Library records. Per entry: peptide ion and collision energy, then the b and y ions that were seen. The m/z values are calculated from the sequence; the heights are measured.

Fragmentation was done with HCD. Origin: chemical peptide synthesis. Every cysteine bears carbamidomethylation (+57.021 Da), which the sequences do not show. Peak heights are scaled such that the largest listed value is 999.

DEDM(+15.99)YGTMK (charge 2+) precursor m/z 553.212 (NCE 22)
147.11=120 (y1)
245.08=586 (b2)
278.15=96 (y2)
360.10=172 (b3)
373.66=11 (y6++)
379.20=69 (y3)
431.18=174 (y7++)
436.22=245 (y4)
495.70=51 (y8++)
507.14=125 (b4)
599.29=291 (y5)
670.20=42 (b5)
727.22=26 (b6)
746.32=188 (y6)
828.27=32 (b7)
861.35=999 (y7)
959.31=29 (b8)

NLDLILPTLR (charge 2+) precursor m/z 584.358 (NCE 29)
175.12=49 (y1)
228.13=590 (b2)
343.16=448 (b3)
456.25=257 (b4)
486.30=535 (y4)
569.33=96 (b5)
599.39=748 (y5)
682.41=15 (b6)
712.47=664 (y6)
825.56=421 (y7)
940.58=999 (y8)

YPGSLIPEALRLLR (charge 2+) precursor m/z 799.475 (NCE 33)
175.12=542 (y1)
261.12=85 (b2)
288.20=48 (y2)
318.14=67 (b3)
401.29=81 (y3)
405.18=125 (b4)
484.31=193 (y8++)
518.26=282 (b5)
540.85=89 (y9++)
557.39=20 (y4)
597.39=41 (y10++)
631.34=307 (b6)
640.91=50 (y11++)
669.42=260 (y12++)
712.42=23 (b13++)
717.94=773 (y13++)
741.51=201 (y6)
857.44=87 (b8)
870.55=32 (y7)
967.60=999 (y8)
1041.56=16 (b10)
1080.69=154 (y9)
1193.77=57 (y10)
1197.66=39 (b11)
1280.80=31 (y11)
1310.75=41 (b12)
1337.83=92 (y12)
1423.83=192 (b13)
1434.88=22 (y13)

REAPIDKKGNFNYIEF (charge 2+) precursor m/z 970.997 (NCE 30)
166.09=11 (y1)
286.15=69 (b2)
295.13=20 (y2)
357.19=166 (b3)
408.21=21 (y3)
469.77=14 (b8++)
555.31=24 (b10++)
567.32=162 (b5)
571.28=14 (y4)
628.84=82 (b11++)
682.35=699 (b6)
685.86=216 (b12++)
767.39=722 (b13++)
792.91=43 (y13++)
810.45=320 (b7)
823.94=999 (b14++)
888.46=718 (b15++)
938.54=200 (b8)
995.56=39 (b9)
1109.61=65 (b10)
1131.55=47 (y9)
1256.67=73 (b11)
1259.64=162 (y10)
1370.72=44 (b12)
1374.67=25 (y11)
1584.81=21 (y13)